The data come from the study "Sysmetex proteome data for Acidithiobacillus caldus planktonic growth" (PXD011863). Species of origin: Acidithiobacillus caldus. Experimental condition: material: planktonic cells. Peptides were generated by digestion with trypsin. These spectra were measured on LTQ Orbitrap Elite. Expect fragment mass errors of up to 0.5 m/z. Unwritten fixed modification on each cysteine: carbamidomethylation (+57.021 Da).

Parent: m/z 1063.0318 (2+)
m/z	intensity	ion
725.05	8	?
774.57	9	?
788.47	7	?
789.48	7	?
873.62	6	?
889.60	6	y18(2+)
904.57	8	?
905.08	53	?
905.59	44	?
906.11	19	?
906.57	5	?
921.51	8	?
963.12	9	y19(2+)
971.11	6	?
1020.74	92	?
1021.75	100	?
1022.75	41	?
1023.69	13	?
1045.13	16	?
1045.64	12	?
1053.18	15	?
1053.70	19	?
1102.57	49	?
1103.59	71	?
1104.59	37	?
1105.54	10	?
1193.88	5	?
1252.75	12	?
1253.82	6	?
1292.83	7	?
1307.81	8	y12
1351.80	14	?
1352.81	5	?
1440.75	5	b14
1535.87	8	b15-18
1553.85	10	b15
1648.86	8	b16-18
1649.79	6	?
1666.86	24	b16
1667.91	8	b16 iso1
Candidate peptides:
1. EAFGEGGGIEQHEVIISAGKP, 0.90
Modified residues: none | Chemical formula: C93H145N25O32 | Calculated monoisotopic mass: 2124.0487 Da | Mass error: +0.1 ppm | Backbone bonds with an ion: 6 of 20